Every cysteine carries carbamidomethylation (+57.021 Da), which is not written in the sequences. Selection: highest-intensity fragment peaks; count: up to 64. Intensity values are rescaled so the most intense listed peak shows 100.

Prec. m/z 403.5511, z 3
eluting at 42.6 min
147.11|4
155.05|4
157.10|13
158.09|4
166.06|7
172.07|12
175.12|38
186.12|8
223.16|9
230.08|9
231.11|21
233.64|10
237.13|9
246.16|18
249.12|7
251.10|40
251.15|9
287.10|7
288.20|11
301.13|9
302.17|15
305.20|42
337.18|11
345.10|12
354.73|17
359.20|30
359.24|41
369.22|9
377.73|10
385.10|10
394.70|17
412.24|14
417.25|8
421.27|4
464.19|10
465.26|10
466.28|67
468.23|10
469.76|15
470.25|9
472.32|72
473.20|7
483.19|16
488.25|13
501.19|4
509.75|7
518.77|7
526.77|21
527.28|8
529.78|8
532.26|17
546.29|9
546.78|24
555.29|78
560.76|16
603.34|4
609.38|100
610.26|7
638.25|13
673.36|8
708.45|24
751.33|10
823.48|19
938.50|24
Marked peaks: y1 +R = 175.12, y2 +A = 246.16, y3 +I = 359.24, y4 +I = 472.32, y5 +H = 609.38, y5^2+ = 305.20, y6 +V = 708.45, y6^2+ = 354.73, y7 +D = 823.48, y7^2+ = 412.24, y8 +D = 938.50, y8^2+ = 469.76, y9^2+ +N = 526.77, y10^2+ +G = 555.29, b2 +VG = 157.10, b5 +NDD = 501.19, y1-NH3 = 158.09, y10-H2O^2+ = 546.29, y10-NH3^2+ = 546.78, b5-H2O = 483.19, a5 = 473.20, internal GN = 172.07, internal HI-CO = 223.16, internal ND = 230.08, internal VH = 237.13, internal HI = 251.15, internal GND = 287.10, internal NDD = 345.10
Proposed sequence: VGNDDVHIIAR (prob. 0.99)
Mods: none
Elemental formula: C51H85N17O17
Monoisotopic mass: 1207.6309 Da
Intensity explained: 59%
Species: Homo sapiens
Neutral mass: 1207.631 Da
Order taken from the database: none

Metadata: Sample: Homo sapiens. Experimental condition: strain: NB4; material: cells; medium: RPMI-1640; method: label-free nanoLC-MS/MS, Q Exactive, Top10 HCD. Fragmented by HCD.